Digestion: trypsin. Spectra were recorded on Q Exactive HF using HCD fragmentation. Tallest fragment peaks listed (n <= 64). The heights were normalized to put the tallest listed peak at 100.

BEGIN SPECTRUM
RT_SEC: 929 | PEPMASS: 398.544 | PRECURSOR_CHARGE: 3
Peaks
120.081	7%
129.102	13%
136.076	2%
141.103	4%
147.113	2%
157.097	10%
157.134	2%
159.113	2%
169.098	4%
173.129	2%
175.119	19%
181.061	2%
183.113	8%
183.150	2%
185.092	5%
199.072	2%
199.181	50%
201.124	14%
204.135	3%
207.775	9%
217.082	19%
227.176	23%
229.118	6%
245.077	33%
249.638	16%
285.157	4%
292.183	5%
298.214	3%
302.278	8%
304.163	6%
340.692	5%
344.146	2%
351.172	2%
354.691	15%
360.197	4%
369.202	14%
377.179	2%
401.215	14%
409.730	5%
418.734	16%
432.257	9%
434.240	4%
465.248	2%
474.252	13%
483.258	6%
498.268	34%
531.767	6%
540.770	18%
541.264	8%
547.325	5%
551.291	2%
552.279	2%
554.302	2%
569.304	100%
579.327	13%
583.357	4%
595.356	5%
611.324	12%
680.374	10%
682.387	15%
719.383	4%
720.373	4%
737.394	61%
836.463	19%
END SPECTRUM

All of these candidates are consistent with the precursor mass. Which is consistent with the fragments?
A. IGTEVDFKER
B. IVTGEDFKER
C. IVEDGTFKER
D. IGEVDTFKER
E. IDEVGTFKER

E: IDEVGTFKER. The matched b and y ions number 5 for A, 5 for B, 9 for C, 7 for D and 13 for E.

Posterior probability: 0.99
Matched peaks: 175.12 (y1) | 304.16 (y2) | 432.26 (y3) | 579.33 (y4) | 680.37 (y5) | 340.69 (y5^2) | 737.39 (y6) | 369.20 (y6^2) | 836.46 (y7) | 418.73 (y7^2) | 483.26 (y8^2) | 540.77 (y9^2) | 229.12 (b2) | 719.38 (y6-H2O) | 720.37 (y6-NH3) | 360.20 (y6-H2O^2) | 409.73 (y7-H2O^2) | 474.25 (y8-H2O^2) | 531.77 (y9-H2O^2) | 201.12 (a2) | 344.15 (internal DEV) | 434.24 (internal GTFK) | 120.08 (Imm-F)